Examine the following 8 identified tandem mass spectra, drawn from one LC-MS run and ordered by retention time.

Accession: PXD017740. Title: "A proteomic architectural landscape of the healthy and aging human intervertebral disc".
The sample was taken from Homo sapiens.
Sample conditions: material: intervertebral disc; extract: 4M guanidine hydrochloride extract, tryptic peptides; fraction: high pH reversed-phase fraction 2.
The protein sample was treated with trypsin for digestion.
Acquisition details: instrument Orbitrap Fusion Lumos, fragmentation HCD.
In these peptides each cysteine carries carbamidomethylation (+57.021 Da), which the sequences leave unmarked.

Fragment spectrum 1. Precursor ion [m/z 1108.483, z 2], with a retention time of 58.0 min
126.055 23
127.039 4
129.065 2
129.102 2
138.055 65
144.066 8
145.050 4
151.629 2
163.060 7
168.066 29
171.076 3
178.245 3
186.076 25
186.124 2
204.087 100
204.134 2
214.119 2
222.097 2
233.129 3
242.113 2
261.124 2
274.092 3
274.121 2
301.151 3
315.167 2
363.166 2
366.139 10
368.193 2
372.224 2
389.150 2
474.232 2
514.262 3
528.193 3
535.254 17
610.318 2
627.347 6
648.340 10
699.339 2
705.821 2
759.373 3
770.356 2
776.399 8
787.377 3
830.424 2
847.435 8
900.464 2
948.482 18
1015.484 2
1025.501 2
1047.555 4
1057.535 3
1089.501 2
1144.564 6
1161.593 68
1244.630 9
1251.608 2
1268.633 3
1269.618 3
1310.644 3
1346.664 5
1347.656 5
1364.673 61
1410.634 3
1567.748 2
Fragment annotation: y4 (535.254), y5 (648.340), y6 (776.399), y7 (847.435), y8 (948.482), y9 (1047.555), b2 (214.119), b3 (315.167), b5 (514.262), b6 (627.347), b7 (787.377), b8 (900.464), b9 (1015.484), y1-H2O (129.102), y6-NH3 (759.373), b4-H2O (368.193), b6-NH3 (610.318), b7-NH3 (770.356), a2 (186.124), HexNAc fragment (138.055), HexNAc fragment (144.066), HexNAc-2H2O (168.066), HexNAc-H2O (186.076), HexNAc (204.087), HexHexNAc (366.139), Hex2HexNAc (528.193), Y0 (1161.593), Y1 (1364.673), Y2 (1567.748), internal IC (274.121), internal TAQ (301.151), internal CID (389.150)
First choice: N[+1054.3700]VTAQICIDK (0.90)

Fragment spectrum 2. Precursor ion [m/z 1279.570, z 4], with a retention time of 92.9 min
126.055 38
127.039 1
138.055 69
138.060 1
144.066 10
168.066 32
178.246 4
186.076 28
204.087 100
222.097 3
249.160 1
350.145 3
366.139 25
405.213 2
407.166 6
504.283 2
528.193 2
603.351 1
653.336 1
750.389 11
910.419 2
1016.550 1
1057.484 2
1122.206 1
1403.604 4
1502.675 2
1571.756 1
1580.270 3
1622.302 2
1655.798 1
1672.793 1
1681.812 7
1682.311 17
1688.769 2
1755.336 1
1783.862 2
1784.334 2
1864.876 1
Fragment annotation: y6 (653.336), y7 (750.389), y8 (910.419), y9 (1057.484), y13 (1403.604), y14 (1502.675), y16 (1688.769), b3 (405.213), b4 (504.283), b5 (603.351), b8 (1016.550), a2 (249.160), HexNAc fragment (138.055), HexNAc fragment (144.066), HexNAc-2H2O (168.066), HexNAc-H2O (186.076), HexNAc (204.087), HexHexNAc (366.139), Hex2HexNAc (528.193), Y0(2+) (1580.270), Y1(2+) (1681.812), Y1(2+) 13C (1682.311)
First choice: YIQVVYLHNNNISVVGSSDFCPPGHNTK, glycosylated (about 1956 Da of glycan, composition uncertain) (0.90)

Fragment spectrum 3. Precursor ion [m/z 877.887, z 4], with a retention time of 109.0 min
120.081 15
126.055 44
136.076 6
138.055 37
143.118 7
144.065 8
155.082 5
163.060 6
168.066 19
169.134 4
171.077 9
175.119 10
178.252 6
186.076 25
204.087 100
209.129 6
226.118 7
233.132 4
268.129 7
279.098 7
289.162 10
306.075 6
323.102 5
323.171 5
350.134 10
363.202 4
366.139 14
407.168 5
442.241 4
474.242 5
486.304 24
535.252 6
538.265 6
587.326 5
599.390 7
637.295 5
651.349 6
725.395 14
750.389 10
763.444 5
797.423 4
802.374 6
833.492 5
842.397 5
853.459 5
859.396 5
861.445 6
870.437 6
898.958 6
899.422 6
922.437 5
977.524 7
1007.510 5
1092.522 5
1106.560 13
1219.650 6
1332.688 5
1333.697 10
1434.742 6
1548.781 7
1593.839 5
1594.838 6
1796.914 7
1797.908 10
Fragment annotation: y1 (175.119), y4 (486.304), y5 (599.390), y7 (833.492), y12 (1333.697), a2 (233.132), HexNAc fragment (138.055), HexNAc fragment (144.065), HexNAc-2H2O (168.066), HexNAc-H2O (186.076), HexNAc (204.087), HexHexNAc (366.139), Y0(2+) (797.423), Y1(2+) (898.958), Y0 (1593.839), Y1 (1796.914), imm F (120.081), Y0 13C (1594.838), Y1 13C (1797.908)
First choice: M[+15.9949]IENGSLSFLPTLR with an N-glycan of about 1915 Da, composition not settled (0.90)

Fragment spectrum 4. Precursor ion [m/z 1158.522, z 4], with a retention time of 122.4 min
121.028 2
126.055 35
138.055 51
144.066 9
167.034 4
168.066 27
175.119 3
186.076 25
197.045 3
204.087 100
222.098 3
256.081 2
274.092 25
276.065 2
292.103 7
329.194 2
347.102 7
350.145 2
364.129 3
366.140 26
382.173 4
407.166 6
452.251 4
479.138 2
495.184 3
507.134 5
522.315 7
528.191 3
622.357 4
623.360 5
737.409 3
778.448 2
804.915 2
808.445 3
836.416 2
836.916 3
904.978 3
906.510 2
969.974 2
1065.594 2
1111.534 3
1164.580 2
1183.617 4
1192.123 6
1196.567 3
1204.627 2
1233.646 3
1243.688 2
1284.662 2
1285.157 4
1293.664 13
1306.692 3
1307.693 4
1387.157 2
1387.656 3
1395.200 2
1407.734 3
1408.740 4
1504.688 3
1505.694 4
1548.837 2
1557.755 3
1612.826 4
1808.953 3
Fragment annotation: y1 (175.119), y4 (522.315), y5 (623.360), y6 (737.409), y7 (808.445), y10 (1065.594), b12 (1204.627), HexNAc fragment (138.055), HexNAc fragment (144.066), HexNAc-2H2O (168.066), HexNAc-H2O (186.076), HexNAc (204.087), NeuAc-H2O (274.092), NeuAc (292.103), HexHexNAc (366.140), Hex2HexNAc (528.191), Y0(2+) (1192.123), Y1(2+) (1293.664), Y2(2+) (1395.200)
First choice: LGLSFNSISAVDNGSLANTPHLR carrying about 2247 Da of N-glycan of unsettled composition, taking the precursor as the M+1 isotope peak (0.90)

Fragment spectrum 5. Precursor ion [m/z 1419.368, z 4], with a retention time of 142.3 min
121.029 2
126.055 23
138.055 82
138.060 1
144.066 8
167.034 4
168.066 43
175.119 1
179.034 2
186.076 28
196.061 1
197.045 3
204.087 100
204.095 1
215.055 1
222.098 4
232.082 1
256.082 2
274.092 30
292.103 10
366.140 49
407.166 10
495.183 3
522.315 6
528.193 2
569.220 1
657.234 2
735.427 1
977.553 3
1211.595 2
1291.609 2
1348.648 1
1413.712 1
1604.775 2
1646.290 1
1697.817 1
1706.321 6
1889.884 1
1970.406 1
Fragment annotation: y1 (175.119), y4 (522.315), y6 (735.427), y8 (977.553), y12 (1413.712), y21(2+) (1211.595), y22(2+) (1291.609), HexNAc fragment (138.055), HexNAc fragment (144.066), HexNAc-2H2O (168.066), HexNAc-H2O (186.076), HexNAc (204.087), NeuAc-H2O (274.092), NeuAc (292.103), HexHexNAc (366.140), Hex2HexNAc (528.193), HexHexNAcNeuAc (657.234), Y0(2+) (1604.775), Y1(2+) (1706.321)
First choice: INGTQICPNDLVAFHDFSSDLENVPHLR plus an N-glycan near 2466 Da; its composition is open (0.90)

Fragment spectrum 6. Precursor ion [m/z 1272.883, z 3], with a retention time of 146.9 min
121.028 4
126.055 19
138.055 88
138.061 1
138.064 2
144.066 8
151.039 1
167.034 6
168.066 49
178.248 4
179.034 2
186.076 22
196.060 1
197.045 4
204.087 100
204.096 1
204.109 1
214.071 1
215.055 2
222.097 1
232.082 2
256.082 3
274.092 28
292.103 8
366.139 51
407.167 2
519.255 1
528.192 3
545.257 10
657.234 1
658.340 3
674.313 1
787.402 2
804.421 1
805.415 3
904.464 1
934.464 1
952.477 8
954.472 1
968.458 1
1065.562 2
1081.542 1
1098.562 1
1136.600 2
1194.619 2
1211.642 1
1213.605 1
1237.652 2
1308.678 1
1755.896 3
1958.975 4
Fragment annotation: y5 (545.257), y6 (658.340), y7 (805.415), y8 (952.477), y9 (1065.562), y10 (1136.600), y11 (1237.652), b5 (519.255), b8 (804.421), b10 (1098.562), b11 (1211.642), b7-NH3 (674.313), b8-NH3 (787.402), b9-NH3 (934.464), b10-NH3 (1081.542), b11-NH3 (1194.619), HexNAc fragment (138.055), HexNAc fragment (144.066), HexNAc-2H2O (168.066), HexNAc-H2O (186.076), HexNAc (204.087), HexHexNAc (366.139), Hex2HexNAc (528.192), Y0 (1755.896), Y1 (1958.975)
First choice: YLGNATAIFFLPDEGK carrying about 2061 Da of N-glycan of unsettled composition (0.90)

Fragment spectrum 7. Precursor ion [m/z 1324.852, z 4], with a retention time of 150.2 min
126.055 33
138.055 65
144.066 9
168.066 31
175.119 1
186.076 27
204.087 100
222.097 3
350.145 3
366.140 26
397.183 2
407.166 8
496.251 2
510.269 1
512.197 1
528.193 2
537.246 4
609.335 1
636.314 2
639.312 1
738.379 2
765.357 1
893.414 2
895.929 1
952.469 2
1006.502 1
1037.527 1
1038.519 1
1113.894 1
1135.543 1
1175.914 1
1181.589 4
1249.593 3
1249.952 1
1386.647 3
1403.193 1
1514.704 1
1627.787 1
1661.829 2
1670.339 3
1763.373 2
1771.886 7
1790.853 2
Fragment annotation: y1 (175.119), y5 (537.246), y6 (636.314), y7 (765.357), y8 (893.414), y9 (1006.502), y10 (1135.543), y11 (1249.593), y12 (1386.647), y13 (1514.704), y14 (1627.787), y15 (1790.853), y15(2+) (895.929), y16(2+) (952.469), y18(2+) (1038.519), b5 (496.251), b6 (609.335), b7 (738.379), b10 (1037.527), HexNAc fragment (138.055), HexNAc fragment (144.066), HexNAc-2H2O (168.066), HexNAc-H2O (186.076), HexNAc (204.087), HexHexNAc (366.140), HexHexNAcFuc (512.197), Hex2HexNAc (528.193), Y0(3+) (1113.894), Y1(3+) (1181.589), Y0(2+) (1670.339), Y1(2+) (1771.886), internal PNNA (397.183), internal PNNAL (510.269), internal PNNALE (639.312)
First choice: VPNNALEGLENLTALYLQHNEIQEVGSSMR plus an N-glycan near 1956 Da; its composition is open, taking the precursor as the M+1 isotope peak (0.90)

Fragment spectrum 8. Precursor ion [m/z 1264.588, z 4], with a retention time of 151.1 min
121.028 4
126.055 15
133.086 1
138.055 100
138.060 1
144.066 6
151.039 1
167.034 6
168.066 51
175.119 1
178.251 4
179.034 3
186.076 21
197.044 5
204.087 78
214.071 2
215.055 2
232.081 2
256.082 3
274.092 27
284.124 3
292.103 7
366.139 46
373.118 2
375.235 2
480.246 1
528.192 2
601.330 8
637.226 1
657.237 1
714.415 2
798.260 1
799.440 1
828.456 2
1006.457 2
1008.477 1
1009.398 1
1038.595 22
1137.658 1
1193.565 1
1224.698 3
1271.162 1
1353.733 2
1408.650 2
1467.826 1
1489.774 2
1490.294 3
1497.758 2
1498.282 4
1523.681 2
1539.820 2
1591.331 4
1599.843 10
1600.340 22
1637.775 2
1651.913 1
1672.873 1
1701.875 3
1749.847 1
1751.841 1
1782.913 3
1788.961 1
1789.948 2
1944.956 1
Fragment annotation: y1 (175.119), y3 (375.235), y5 (601.330), y6 (714.415), y7 (828.456), y9 (1038.595), y10 (1137.658), y11 (1224.698), y12 (1353.733), y15 (1651.913), y16 (1788.961), y22(2+) (1271.162), b7-NH3 (799.440), HexNAc fragment (138.055), HexNAc fragment (144.066), HexNAc-2H2O (168.066), HexNAc-H2O (186.076), HexNAc (204.087), NeuAc-H2O (274.092), NeuAc (292.103), HexHexNAc (366.139), Hex2HexNAc (528.192), HexHexNAcNeuAc (657.237), Y1(2+) (1599.843), Y1+Fuc(2+) (1672.873), Y1(2+) 13C (1600.340)
First choice: LNN[+2059.7349]LTFLYLDHNALESVPLNLPESLR (0.90)